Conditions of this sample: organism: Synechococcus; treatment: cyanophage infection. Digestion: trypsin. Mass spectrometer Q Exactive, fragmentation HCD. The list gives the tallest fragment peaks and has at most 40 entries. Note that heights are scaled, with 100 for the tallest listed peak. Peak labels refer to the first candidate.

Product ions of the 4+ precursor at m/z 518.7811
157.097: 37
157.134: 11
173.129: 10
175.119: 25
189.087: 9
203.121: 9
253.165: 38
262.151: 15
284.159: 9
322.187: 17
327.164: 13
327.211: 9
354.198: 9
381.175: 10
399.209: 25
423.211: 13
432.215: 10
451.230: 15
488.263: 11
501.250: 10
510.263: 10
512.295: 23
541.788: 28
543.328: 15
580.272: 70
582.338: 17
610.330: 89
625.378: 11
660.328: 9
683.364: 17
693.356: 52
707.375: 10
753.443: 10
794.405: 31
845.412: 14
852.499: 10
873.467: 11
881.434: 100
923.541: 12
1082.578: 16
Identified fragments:
- y1 +R, 175.119
- y2 +S, 262.151
- y3 +H, 399.209
- y4 +L, 512.295
- y5 +L, 625.378
- y6 +Q, 753.443
- y10, 1082.578
- y10++, 541.788
- y13++ +PSV, 683.364
- y14+++ +P, 488.263
- b2 +(+57.02)-LR, 327.211
- b5 +PGE, 610.330
- b6 +P, 707.375
- b6++, 354.198
- b13++, 660.328
- a5, 582.338
- int. PSV, 284.159
- int. PGEP, 381.175
Hits:
1) (+57.02)-LRPGEPPSVSGGQQLLHSR [tentative, 60%]
2) LRPGE(+57.02)PPSVSGGQQLLHSR [speculative, 5%]
The site of the modification is ambiguous.